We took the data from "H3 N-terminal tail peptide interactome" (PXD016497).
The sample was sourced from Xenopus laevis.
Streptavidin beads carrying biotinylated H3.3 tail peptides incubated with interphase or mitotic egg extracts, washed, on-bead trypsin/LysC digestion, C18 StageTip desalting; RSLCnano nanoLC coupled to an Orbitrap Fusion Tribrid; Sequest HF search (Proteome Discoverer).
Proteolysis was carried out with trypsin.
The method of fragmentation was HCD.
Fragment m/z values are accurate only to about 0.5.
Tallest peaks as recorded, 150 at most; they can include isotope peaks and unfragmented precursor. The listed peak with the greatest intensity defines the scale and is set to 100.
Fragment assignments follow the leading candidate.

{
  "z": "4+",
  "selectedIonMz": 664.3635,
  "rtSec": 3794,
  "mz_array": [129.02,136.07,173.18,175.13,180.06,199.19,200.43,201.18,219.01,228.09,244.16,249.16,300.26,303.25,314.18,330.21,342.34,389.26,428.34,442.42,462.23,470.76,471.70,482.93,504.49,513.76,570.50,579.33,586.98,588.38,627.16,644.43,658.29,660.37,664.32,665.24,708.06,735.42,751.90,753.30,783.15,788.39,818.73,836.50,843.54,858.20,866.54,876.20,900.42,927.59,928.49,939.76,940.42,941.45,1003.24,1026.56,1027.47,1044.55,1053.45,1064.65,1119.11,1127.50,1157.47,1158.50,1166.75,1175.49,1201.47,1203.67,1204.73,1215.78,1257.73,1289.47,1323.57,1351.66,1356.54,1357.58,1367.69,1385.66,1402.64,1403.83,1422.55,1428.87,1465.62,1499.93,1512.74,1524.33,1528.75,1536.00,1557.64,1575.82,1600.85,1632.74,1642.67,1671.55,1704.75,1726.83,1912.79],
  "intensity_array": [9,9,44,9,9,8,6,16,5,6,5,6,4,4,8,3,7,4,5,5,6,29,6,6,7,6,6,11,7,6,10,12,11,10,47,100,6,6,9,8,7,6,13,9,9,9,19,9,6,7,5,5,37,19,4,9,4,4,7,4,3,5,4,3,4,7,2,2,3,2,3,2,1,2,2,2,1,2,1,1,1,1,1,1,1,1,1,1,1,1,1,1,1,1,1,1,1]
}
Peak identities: {"175.13": "y1+", "843.54": "y7+", "940.42": "y8+", "470.76": "y8++", "1053.45": "y9+", "1166.75": "y10+", "900.42": "y16++", "1127.50": "y21++", "201.18": "b2+", "330.21": "b3+", "1044.55": "b11+", "1175.49": "b12+", "588.38": "b12++", "858.20": "b17++", "244.16": "y2-H2O+", "1026.56": "b11-H2O+", "1157.47": "b12-H2O+", "579.33": "b12-H2O++", "173.18": "a2+", "941.45": "y8+ isotope", "1158.50": "b12-H2O+ isotope"}
Sequence: SLEAARGNGTSMISLIIPPKDQISR (prob. 99%)
Modified residues: none | Molecular formula: C113H196N34O37S | Calculated monoisotopic mass: 2653.4221 Da | Bond coverage: 11 of 24 | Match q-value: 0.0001 | Measured neutral mass: 2653.425 Da